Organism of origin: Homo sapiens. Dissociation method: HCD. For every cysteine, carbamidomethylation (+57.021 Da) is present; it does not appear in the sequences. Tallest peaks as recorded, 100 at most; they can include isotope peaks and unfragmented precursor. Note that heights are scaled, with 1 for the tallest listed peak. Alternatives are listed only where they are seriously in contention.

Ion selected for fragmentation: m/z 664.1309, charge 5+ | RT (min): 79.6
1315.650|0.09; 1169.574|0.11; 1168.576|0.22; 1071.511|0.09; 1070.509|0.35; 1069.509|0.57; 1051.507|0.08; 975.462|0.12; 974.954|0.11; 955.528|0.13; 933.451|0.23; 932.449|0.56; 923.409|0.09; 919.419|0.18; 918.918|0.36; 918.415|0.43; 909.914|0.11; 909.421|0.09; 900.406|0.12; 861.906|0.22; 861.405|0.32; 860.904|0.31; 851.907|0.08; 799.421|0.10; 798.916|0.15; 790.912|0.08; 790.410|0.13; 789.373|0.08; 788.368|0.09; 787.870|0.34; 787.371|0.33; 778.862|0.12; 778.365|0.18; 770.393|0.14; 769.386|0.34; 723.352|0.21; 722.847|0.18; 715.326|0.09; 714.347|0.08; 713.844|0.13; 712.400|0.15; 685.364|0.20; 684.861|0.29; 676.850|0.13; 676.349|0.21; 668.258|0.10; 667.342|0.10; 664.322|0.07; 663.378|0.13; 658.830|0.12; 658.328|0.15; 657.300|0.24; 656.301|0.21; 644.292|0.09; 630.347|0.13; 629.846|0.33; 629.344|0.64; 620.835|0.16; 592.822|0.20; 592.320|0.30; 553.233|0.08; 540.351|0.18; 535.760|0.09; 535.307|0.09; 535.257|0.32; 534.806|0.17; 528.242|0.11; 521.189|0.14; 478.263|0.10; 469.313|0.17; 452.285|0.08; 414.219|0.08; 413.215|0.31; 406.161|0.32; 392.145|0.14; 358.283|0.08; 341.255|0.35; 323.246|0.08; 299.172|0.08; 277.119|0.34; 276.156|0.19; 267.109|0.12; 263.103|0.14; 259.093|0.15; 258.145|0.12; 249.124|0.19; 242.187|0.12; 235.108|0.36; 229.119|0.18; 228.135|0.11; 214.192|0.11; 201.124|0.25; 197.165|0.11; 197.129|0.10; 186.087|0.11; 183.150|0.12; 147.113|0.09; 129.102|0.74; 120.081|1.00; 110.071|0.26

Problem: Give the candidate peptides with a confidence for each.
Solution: KIVQAGDKDLDGQLDFEEFVHYLQDHEK [99%]

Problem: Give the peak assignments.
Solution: {"147.113": "y1", "276.156": "y2", "413.215": "y3", "528.242": "y4", "656.301": "y5", "769.386": "y6", "932.449": "y7", "1069.509": "y8", "535.257": "y8(2+)", "1168.576": "y9", "1315.650": "y10", "658.328": "y10(2+)", "722.847": "y11(2+)", "787.371": "y12(2+)", "860.904": "y13(2+)", "918.415": "y14(2+)", "974.954": "y15(2+)", "242.187": "b2", "341.255": "b3", "469.313": "b4", "540.351": "b5", "712.400": "b7", "955.528": "b9", "478.263": "b9(2+)", "534.806": "b10(2+)", "592.320": "b11(2+)", "620.835": "b12(2+)", "684.861": "b13(2+)", "798.916": "b15(2+)", "129.102": "y1-H2O", "258.145": "y2-H2O", "713.844": "y11-H2O(2+)", "778.365": "y12-H2O(2+)", "323.246": "b3-H2O", "452.285": "b4-NH3", "676.349": "b13-NH3(2+)", "790.410": "b15-NH3(2+)", "214.192": "a2", "186.087": "int(GQ)", "201.124": "int(DL-CO)", "228.135": "int(VQ)", "229.119": "int(DL)", "235.108": "int(DF-CO)", "249.124": "int(FE-CO)", "259.093": "int(EE)", "263.103": "int(DF)", "267.109": "int(HE)", "277.119": "int(FE)", "299.172": "int(VQA)", "392.145": "int(DFE)", "406.161": "int(FEE)", "521.189": "int(DFEE)", "553.233": "int(FEEF)", "110.071": "H immonium", "120.081": "F immonium", "414.219": "y3 isotope", "535.307": "b10(2+) isotope", "535.760": "y8(2+) isotope", "592.822": "b11(2+) isotope", "658.830": "y10(2+) isotope", "676.850": "b13-NH3(2+) isotope", "685.364": "b13(2+) isotope", "714.347": "y11-H2O(2+) isotope", "723.352": "y11(2+) isotope", "770.393": "y6 isotope", "778.862": "y12-H2O(2+) isotope", "787.870": "y12(2+) isotope", "788.368": "y12(2+) 2nd isotope", "790.912": "b15-NH3(2+) isotope", "799.421": "b15(2+) isotope", "861.405": "y13(2+) isotope", "861.906": "y13(2+) 2nd isotope", "918.918": "y14(2+) isotope", "919.419": "y14(2+) 2nd isotope", "933.451": "y7 isotope", "975.462": "y15(2+) isotope", "1070.509": "y8 isotope", "1071.511": "y8 2nd isotope", "1169.574": "y9 isotope"}

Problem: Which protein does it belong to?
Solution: Mitochondrial adenyl nucleotide antiporter SLC25A25 (SLC25A25, Q6KCM7), residues 54 to 81.